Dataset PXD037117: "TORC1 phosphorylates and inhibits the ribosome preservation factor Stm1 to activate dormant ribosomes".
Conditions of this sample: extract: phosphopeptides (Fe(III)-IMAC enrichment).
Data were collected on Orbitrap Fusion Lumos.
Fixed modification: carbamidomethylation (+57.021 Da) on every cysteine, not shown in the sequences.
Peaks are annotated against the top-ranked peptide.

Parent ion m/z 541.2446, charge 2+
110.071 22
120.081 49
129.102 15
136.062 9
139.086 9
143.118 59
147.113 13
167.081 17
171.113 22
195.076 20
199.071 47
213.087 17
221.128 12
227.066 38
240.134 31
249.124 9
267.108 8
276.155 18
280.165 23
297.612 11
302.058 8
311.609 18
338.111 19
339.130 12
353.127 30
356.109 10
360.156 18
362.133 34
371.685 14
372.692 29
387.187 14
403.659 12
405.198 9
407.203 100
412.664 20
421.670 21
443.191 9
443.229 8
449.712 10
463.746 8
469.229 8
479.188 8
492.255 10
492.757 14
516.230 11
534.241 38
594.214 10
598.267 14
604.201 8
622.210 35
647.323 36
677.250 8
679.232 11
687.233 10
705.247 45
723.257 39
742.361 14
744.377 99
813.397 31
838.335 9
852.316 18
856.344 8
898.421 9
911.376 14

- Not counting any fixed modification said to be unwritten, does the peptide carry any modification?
  Yes. On the peptide: phosphorylation on S3.

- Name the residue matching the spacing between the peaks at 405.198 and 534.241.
  Between the peaks lies a gap of 129.043, matching glutamate (E), for which the residue mass is 129.043.

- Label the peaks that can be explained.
  147.113 = y(1) +K, 276.155 = y(2) +E, 405.198 = y(3) +E, 534.241 = y(4) +E, 647.323 = y(5) +L, 744.377 = y(6) +P, 372.692 = y(6)^2, 911.376 = y(7) +S(+79.97), 171.113 = b(2) +GL, 338.111 = b(3) +S(+79.97), 129.102 = y(1)-H2O, 387.187 = y(3)-H2O, 516.230 = y(4)-H2O, 813.397 = y(7)-H3PO4, 407.203 = y(7)-H3PO4^2, 463.746 = y(8)-H3PO4^2, 240.134 = b(3)-H3PO4, 143.118 = a(2), 492.255 = parent-H3PO4^2, 469.229 = internal PLEE, 598.267 = internal PLEEE

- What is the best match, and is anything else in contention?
  GLS(+79.97)PLEEEK - almost certain

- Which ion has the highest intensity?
  m/z 407.203 is assigned as y(7)-H3PO4^2, that is, the last 7 residues (SPLEEEK), charge 2+ after loss of phosphoric acid.

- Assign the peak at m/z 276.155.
  That's y(2) at m/z 276.155, in other words the last 2 residues (EK), charge 1+.

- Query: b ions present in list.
  b2 and b3.

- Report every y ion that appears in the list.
  y1, y2, y3, y4, y5, y6 and y7.